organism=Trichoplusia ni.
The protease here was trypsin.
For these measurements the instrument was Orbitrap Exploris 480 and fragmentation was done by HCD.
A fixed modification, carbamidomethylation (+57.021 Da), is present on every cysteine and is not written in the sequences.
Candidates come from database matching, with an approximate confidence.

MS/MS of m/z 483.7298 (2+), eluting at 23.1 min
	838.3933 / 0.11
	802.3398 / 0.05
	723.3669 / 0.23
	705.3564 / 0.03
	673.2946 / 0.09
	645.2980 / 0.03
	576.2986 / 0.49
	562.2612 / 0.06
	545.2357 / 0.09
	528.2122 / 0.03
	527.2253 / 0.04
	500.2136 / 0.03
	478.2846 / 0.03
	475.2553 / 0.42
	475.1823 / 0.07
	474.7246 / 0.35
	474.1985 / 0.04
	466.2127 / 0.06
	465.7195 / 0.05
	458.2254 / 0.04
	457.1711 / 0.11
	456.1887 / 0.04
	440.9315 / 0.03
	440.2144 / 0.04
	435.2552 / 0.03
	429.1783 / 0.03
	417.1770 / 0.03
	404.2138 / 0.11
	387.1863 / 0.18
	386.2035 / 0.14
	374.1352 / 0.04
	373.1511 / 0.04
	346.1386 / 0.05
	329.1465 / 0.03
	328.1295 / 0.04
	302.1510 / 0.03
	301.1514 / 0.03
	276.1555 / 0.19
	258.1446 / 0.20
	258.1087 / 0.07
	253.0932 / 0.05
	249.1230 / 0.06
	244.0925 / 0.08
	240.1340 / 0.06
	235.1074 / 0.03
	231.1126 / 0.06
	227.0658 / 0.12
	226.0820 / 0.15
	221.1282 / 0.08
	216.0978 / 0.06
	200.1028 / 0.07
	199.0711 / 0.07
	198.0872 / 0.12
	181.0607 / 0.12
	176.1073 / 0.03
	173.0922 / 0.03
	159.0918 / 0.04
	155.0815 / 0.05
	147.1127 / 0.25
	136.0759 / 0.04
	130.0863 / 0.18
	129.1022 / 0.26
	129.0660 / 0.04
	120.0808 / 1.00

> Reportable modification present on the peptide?
Nope.

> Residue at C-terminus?
It is lysine (K).

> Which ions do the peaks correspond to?
| m/z | ion |
|---|---|
| 120.0808 | imm(F) |
| 129.1022 | y1-H2O+ |
| 130.0863 | y1-NH3+ |
| 147.1127 | y1+ |
| 155.0815 | int TA-H2O |
| 173.0922 | int TA |
| 200.1028 | int AQ |
| 216.0978 | a2+ |
| 221.1282 | int FT-CO |
| 226.0820 | b2-H2O+ |
| 227.0658 | b2-NH3+ |
| 231.1126 | int FT-H2O |
| 244.0925 | b2+ |
| 249.1230 | int FT |
| 258.1087 | int QE |
| 258.1446 | y2-H2O+ |
| 276.1555 | y2+ |
| 301.1514 | int TAQ |
| 329.1465 | int AQE |
| 373.1511 | b3-H2O+ |
| 374.1352 | b3-NH3+ |
| 386.2035 | y3-H2O+ |
| 387.1863 | y3-NH3+ |
| 404.2138 | y3+ |
| 458.2254 | y4-NH3+ |
| 474.1985 | b4-H2O+ |
| 474.7246 | precursor-H2O++ |
| 475.1823 | b4-NH3+ |
| 475.2553 | y4+ |
| 545.2357 | b5-H2O+ |
| 576.2986 | y5+ |
| 673.2946 | b6-H2O+ |
| 705.3564 | y6-H2O+ |
| 723.3669 | y6+ |
| 802.3398 | b7-H2O+ |
| 838.3933 | y7+ |

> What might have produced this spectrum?
QDFTAQEK
How sure: 0.99

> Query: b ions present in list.
b2.

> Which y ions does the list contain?
y1, y2, y3, y4, y5, y6 and y7.

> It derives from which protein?
DnaJ homolog shv (LOC113493285, A0A7E5VFE9), residues 327 to 334.

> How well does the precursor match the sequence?
Error -0.4 ppm vs. calculated m/z 483.7300.